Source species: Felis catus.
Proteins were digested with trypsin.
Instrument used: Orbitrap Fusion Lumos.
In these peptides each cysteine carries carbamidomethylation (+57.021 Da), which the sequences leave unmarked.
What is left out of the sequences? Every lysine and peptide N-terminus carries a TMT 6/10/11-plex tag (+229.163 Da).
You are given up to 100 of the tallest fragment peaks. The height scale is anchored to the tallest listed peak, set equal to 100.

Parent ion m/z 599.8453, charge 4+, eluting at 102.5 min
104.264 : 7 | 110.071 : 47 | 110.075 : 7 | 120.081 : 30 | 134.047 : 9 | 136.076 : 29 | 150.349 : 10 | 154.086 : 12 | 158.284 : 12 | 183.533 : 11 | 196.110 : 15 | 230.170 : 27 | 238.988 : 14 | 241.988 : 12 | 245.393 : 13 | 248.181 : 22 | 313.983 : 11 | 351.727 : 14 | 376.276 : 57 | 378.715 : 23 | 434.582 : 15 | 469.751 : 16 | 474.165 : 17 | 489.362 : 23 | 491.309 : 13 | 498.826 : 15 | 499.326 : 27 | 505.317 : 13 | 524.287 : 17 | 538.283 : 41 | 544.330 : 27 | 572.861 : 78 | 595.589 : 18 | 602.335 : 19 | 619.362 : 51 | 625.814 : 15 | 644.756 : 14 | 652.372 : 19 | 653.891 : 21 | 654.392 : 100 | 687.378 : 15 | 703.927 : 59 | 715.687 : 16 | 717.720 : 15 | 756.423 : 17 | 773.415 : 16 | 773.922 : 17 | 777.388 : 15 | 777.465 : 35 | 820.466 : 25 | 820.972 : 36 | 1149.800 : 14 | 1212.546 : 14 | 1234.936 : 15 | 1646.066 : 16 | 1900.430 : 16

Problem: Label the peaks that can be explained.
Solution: 376.276: y1, 505.317: y2, 619.362: y3, 756.423: y4, 378.715: y4^2, 499.326: b5^2, 572.861: b6^2, 654.392: b7^2, 703.927: b8^2, 777.465: b9^2, 820.972: b10^2, 602.335: y3-NH3, 595.589: parent-NH3^4, 110.071: imm. H, 120.081: imm. F, 136.076: imm. Y, 230.170: tag ion

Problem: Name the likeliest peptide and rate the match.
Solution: EKPLAFYVFSHNEK (almost certain)

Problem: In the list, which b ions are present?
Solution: b5, b6, b7, b8, b9 and b10.

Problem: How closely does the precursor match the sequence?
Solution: The calculated value is m/z 599.8450, and the resulting error is +0.5 ppm.

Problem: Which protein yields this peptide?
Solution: Aldehyde dehydrogenase (ALDH3A2, A0ABI7XY13), residues 356 to 369.